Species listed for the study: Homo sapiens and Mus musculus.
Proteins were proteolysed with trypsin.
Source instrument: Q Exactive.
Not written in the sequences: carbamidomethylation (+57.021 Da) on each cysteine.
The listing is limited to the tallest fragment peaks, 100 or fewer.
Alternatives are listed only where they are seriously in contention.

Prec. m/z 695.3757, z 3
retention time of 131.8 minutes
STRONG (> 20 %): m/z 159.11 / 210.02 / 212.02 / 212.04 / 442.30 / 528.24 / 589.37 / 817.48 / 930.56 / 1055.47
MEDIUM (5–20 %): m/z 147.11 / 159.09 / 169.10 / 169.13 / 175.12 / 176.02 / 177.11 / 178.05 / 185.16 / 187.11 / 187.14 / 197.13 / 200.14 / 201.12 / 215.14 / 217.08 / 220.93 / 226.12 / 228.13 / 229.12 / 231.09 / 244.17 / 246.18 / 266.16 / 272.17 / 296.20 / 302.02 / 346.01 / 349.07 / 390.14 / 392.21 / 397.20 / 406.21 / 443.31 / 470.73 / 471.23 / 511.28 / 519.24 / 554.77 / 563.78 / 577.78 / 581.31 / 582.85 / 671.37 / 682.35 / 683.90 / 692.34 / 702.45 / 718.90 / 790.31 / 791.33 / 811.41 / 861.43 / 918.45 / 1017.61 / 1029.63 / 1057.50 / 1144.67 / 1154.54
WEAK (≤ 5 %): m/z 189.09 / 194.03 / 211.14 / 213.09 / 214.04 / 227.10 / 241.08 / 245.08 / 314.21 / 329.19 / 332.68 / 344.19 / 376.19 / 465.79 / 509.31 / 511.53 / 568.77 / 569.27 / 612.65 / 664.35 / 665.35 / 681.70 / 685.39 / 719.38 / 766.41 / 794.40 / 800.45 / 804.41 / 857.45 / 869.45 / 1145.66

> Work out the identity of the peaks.
147.11 = y(1) +K, 246.18 = y(2) +V, 442.30 = y(4) +PV, 589.37 = y(5) +F, 702.45 = y(6) +I, 817.48 = y(7) +N(deam), 930.56 = y(8) +L, 465.79 = y(8)(2+), 1029.63 = y(9) +V, 1144.67 = y(10) +D, 266.16 = b(2) +HK, 581.31 = b(5) +PAF, 811.41 = b(7) +TE, 406.21 = b(7)(2+), 470.73 = b(8)(2+) +E, 1055.47 = b(9) +D, 528.24 = b(9)(2+), 1154.54 = b(10) +V, 577.78 = b(10)(2+), 800.45 = y(7)-NH3, 664.35 = b(6)-H2O, 332.68 = b(6)-H2O(2+), 397.20 = b(7)-H2O(2+), 519.24 = b(9)-H2O(2+), 568.77 = b(10)-H2O(2+), 861.43 = b(15)-H2O(2+), 169.10 = internal-PA, 169.13 = internal-PV-CO, 197.13 = internal-PV, 201.12 = internal-LN(deam)-CO, 213.09 = internal-TE-H2O, 217.08 = internal-ED-CO, 229.12 = internal-LN(deam), 231.09 = internal-TE, 245.08 = internal-ED, 296.20 = internal-PVV, 344.19 = internal-FPV, 376.19 = internal-N(deam)IF, 471.23 = b(8)(2+)+i, 569.27 = b(10)-H2O(2+)+i

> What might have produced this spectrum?
#1 HKPAFTEEDVLN(deam)IFPVVK (99%)

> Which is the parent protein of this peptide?
Clustered mitochondria protein homolog (CLUH, O75153, Homo sapiens), residues 952 to 969; number of other genes with the same peptide: 1.

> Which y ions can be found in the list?
y1, y2, y4, y5, y6, y7, y8, y9 and y10.

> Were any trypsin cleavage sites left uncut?
No, none.